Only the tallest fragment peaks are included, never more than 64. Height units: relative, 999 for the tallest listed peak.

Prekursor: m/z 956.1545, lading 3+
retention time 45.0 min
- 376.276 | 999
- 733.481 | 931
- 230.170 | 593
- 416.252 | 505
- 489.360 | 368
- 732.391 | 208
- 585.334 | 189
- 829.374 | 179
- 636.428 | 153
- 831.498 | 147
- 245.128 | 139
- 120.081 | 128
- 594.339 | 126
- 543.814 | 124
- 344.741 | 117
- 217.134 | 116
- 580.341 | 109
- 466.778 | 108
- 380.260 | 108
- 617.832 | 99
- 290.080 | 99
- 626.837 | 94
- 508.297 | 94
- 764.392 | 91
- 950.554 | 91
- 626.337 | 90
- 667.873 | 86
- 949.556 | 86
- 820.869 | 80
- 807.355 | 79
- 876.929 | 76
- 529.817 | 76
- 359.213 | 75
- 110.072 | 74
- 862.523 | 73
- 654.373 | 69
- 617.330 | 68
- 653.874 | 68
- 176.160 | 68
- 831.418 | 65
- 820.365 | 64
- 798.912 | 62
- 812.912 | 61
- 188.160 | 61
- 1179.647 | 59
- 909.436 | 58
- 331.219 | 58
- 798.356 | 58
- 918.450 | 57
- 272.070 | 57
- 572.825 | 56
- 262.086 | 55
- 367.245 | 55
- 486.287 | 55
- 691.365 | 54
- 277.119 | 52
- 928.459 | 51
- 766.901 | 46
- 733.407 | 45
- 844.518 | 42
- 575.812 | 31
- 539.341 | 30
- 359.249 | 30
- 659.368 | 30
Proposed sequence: [+229.1629]-EK[+229.1629]DTM[+15.9949]ATFEC[+57.0215]ETSEPFIK[+229.1629]
Reliability: secure
Molecular formula: C117[13C]12H203N24[15N]3O41S2
Theoretical neutral mass: 2865.4385 Da
Precursor error: +1.1 ppm
Bonds covered: 13 of 17
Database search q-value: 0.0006
Protein match: Titin (Ttn, A2ASS6)
Location: 2193-2210
Residues the ladder does not order: K2-D3, M5-A6, F8-E9, E11-T12
Peak assignments: immonium F 120.081 | int(PF-CO) 217.134 | intact tag 230.170 | int(PF) 245.128 | int(EC[+57.0215]-CO) 262.086 | int(EC[+57.0215]-H2O) 272.070 | int(FE) 277.119 | int(EC[+57.0215]) 290.080 | a1 331.219 | b1 359.213 | y1-NH3 359.249 | y4(2+) 367.245 | y1 376.276 | b3(2+) 416.252 | b4(2+) 466.778 | y2 489.360 | b6(2+) 575.812 | b7-H2O(2+) 617.330 | b7-H2O(2+) 13C 617.832 | b7(2+) 626.337 | b7(2+) 13C 626.837 | y3 636.428 | y4 733.481 | b9(2+) 764.392 | b3 831.498 | y5-H2O 844.518 | y5 862.523 | y6 949.556 | y6 13C 950.554 | y8 1179.647

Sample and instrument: The biological material was derived from Mus musculus. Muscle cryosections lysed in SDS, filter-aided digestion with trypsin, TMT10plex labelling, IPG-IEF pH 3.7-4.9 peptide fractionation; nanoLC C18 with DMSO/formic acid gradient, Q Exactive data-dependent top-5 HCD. Recorded for this sample: strain: C57BL/6 background; material: tibialis anterior muscle; health: mixed: healthy and Duchenne muscular dystrophy models; time: 16 weeks of age; multiplexed genotypes: wild type, mdx, mdx52 (3 mice each); fraction: IEF fraction 31. Digestion was done with trypsin. Data were collected with HCD fragmentation on Q Exactive.